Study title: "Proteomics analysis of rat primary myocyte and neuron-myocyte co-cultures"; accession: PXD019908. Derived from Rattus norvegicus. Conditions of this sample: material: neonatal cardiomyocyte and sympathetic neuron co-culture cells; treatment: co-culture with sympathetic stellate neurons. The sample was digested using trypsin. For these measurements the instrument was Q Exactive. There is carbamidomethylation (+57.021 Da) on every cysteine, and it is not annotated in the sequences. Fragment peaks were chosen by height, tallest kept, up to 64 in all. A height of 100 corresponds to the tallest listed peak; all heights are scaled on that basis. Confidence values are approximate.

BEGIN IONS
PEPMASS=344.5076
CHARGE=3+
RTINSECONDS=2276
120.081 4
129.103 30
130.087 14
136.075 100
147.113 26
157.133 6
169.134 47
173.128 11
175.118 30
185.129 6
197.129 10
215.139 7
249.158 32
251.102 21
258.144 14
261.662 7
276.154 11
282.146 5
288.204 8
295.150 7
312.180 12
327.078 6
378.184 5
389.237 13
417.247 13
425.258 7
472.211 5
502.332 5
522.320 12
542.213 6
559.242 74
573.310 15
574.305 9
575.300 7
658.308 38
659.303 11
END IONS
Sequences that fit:
1) LYPVSCHR - very strong, 99%
Calculated monoisotopic mass: 1030.5018 Da | Precursor mass error: -0.8 ppm | Intensity explained: 58% | Cleavages seen: 6 of 7 | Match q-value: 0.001 | Protein match: Lactadherin (Mfge8, P70490) | Location: 249-256 | Observed mass: 1030.501 Da | Residues whose order the peaks leave open: L1-Y2
Marked peaks: Y immonium at 136.075; PV-28 internal at 169.134; y(1) at 175.118; PV internal at 197.129; a(2) at 249.158; y(2)-17 at 295.150; y(2) at 312.180; y(6)^2 at 378.184; y(3) at 472.211; y(4)-17 at 542.213; y(4) at 559.242; y(5) at 658.308